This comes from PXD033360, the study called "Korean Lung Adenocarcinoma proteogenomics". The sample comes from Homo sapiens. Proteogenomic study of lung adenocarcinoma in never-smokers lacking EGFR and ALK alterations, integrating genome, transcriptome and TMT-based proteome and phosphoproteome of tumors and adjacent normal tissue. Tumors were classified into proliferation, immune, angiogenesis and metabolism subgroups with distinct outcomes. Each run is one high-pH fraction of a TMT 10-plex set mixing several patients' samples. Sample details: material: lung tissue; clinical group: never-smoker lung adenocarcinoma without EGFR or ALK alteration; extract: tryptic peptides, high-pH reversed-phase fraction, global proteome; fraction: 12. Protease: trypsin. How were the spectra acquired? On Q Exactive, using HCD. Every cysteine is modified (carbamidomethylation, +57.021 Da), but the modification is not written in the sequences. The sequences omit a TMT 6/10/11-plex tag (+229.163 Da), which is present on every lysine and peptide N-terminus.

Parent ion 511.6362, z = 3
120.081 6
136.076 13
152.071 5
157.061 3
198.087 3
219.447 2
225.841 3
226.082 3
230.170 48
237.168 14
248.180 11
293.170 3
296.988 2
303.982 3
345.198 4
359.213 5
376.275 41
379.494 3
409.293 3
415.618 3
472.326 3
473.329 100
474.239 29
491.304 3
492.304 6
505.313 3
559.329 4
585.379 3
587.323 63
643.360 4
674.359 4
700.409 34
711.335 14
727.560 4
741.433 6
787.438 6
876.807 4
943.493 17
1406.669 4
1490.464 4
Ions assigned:
  230.170 cleaved tag
  237.168 y2 2+
  359.213 b1
  376.275 y1
  473.329 y2
  474.239 b2
  559.329 a3
  587.323 b3
  700.409 b4
  787.438 b5
  943.493 b7-H2O
Sequences that fit:
* EDLLSSSVPK (very strong)
Modifications: only the fixed ones; Formula: C62[13C]8H119N13[15N]2O22; Precursor mass error: +0.3 ppm; Share of listed intensity explained: 73%; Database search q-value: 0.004; Organism: Homo sapiens; Measured neutral mass: 1531.887 Da; Order not fixed by the main ion series: S6-V8